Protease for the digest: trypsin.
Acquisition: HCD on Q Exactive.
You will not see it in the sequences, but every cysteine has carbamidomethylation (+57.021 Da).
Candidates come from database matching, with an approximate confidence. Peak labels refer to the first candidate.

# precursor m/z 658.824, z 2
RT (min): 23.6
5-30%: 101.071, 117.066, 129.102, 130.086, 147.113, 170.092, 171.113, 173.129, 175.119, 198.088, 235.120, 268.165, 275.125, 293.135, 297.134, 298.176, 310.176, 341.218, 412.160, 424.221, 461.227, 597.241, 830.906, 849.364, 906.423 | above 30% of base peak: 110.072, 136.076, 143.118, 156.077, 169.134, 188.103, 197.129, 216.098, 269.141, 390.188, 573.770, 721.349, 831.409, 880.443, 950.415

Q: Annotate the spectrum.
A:
110.072 → imm. H
143.118 → a2
156.077 → y1
171.113 → b2
268.165 → b3
275.125 → y2-H2O
293.135 → y2
298.176 → internal PVT
390.188 → y3
461.227 → y4
573.770 → y10++
849.364 → y7
950.415 → y8

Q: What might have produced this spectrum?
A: GLPVTCEVAPHH
Estimated probability: 99%
Alternative assignments: none found

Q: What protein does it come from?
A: Multifunctional protein CAD (CAD, P27708), residues 1631 to 1642.

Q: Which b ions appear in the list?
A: b2 and b3.